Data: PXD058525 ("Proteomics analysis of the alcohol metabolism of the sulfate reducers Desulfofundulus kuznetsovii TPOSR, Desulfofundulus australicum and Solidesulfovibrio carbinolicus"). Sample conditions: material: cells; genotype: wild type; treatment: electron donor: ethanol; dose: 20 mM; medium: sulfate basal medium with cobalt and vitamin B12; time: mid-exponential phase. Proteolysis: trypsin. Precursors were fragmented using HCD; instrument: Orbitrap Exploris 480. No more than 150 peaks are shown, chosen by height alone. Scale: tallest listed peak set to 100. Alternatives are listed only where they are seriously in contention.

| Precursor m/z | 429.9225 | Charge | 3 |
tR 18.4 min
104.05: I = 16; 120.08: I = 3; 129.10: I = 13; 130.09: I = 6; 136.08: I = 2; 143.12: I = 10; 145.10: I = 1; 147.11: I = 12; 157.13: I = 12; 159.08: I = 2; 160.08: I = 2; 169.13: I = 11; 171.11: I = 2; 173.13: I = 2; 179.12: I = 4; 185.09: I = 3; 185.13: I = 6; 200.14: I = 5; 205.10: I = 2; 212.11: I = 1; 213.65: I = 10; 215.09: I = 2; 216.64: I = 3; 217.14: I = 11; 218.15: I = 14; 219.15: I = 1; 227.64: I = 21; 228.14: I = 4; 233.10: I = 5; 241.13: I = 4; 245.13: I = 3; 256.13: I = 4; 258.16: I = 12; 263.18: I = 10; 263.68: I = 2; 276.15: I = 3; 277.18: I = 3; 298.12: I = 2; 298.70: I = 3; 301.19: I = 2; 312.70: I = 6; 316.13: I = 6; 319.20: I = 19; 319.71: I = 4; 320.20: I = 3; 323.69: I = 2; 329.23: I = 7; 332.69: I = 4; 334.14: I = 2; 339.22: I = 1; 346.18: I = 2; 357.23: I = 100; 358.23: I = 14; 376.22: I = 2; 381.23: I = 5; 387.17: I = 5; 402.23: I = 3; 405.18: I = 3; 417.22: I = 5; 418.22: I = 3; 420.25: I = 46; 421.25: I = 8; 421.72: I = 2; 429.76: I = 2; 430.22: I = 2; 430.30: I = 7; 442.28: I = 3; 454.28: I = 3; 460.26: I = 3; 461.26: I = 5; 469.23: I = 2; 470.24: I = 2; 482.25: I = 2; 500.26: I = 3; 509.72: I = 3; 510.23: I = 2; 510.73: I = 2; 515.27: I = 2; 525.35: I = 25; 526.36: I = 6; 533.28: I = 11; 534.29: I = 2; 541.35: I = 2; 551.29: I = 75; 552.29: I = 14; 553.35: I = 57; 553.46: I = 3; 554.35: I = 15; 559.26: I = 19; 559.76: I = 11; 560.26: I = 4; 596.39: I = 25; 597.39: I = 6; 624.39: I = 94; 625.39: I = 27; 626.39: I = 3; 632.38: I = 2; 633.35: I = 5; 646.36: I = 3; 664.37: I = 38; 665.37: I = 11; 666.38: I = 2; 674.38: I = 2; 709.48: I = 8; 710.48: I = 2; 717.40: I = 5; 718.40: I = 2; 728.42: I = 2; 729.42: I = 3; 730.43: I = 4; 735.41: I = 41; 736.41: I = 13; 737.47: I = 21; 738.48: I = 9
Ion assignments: 104.05 (immonium M) | 129.10 (y1-H2O) | 130.09 (y1-NH3) | 143.12 (int. VA-CO) | 147.11 (y1) | 157.13 (int. AL-CO) | 171.11 (int. VA) | 179.12 (b3++) | 185.13 (int. AL) | 200.14 (y2-H2O) | 205.10 (int. MT-CO) | 217.14 (int. LM-CO) | 218.15 (y2) | 219.15 (y2 M+1) | 227.64 (b4++) | 228.14 (b4++ M+1) | 233.10 (int. MT) | 241.13 (b2-NH3) | 245.13 (int. LM) | 258.16 (b2) | 276.15 (y5++) | 277.18 (b5++) | 301.19 (y3-H2O) | 312.70 (b6++) | 316.13 (int. MTT-H2O) | 319.20 (y3) | 320.20 (y3 M+1) | 323.69 (y6-H2O++) | 329.23 (a3) | 332.69 (y6++) | 334.14 (int. MTT) | 346.18 (int. LMT) | 357.23 (b3) | 358.23 (b3 M+1) | 402.23 (y4-H2O) | 405.18 (int. MTTA) | 417.22 (int. ALMT) | 418.22 (int. ALMT M+1) | 420.25 (y4) | 421.25 (y4 M+1) | 454.28 (b4) | 525.35 (a5) | 526.36 (a5 M+1) | 533.28 (y5-H2O) | 551.29 (y5) | 552.29 (y5 M+1) | 553.35 (b5) | 554.35 (b5 M+1) | 596.39 (a6) | 597.39 (a6 M+1) | 624.39 (b6) | 625.39 (b6 M+1) | 626.39 (b6 M+2) | 646.36 (y6-H2O) | 664.37 (y6) | 665.37 (y6 M+1) | 666.38 (y6 M+2) | 709.48 (a7) | 710.48 (a7 M+1) | 717.40 (y7-H2O) | 718.40 (y7-H2O M+1) | 735.41 (y7) | 736.41 (y7 M+1) | 737.47 (b7) | 738.48 (b7 M+1)
Possible peptides:
  TRVPVALMTTAK (prob. 99%)
Chemical formula: C56H102N16O16S | Precursor mass error: +5.9 ppm | Matched intensity: 84% | Bond coverage: 10 of 11 | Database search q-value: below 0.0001 | Stretches of unproven order: T1-R2